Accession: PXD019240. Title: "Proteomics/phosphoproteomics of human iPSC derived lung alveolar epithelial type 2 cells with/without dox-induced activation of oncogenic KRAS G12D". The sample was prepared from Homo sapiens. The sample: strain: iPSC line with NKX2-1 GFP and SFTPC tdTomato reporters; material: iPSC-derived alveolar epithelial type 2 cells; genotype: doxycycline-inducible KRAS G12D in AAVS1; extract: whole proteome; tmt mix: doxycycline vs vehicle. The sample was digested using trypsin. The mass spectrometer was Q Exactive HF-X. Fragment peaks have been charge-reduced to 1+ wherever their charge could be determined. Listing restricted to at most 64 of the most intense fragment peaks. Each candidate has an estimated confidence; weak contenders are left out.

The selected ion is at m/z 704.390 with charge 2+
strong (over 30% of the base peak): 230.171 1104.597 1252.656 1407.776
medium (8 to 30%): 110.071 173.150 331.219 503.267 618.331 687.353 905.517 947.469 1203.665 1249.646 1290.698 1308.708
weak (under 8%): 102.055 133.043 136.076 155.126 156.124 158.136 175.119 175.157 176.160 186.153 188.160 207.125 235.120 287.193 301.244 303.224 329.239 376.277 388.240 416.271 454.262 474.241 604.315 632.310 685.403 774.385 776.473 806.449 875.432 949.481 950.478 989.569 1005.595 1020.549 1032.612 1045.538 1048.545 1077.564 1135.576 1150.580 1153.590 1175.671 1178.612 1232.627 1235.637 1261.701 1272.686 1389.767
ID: [+229.1629]-TGDEK[+229.1629]DVSV [firm, 99%]
Mods: a TMT 6/10/11-plex tag on the N-terminus and a TMT 6/10/11-plex tag on K5
Elemental formula: C54[13C]8H104N12[15N]2O22
Monoisotopic mass: 1406.7659 Da
Intensity explained: 55%
Backbone bonds with an ion: 8 of 8
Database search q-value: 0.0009
From protein: Hsp90 co-chaperone Cdc37 (CDC37, Q16543)
Position in protein: 370-378
Neutral mass: 1406.765 Da
Interpreted peaks:
imm(E): 102.055
tag ion: 230.171
a(1): 303.224
b(1): 331.219
b(2): 388.240
b(3): 503.267
a(4): 604.315
b(4): 632.310
y(5): 776.473
y(6): 905.517
b(5): 989.569
y(7): 1020.549
y(8): 1077.564
b(6): 1104.597
a(7): 1175.671
b(7): 1203.665
b(8)-18: 1272.686
b(8): 1290.698
parent: 1407.776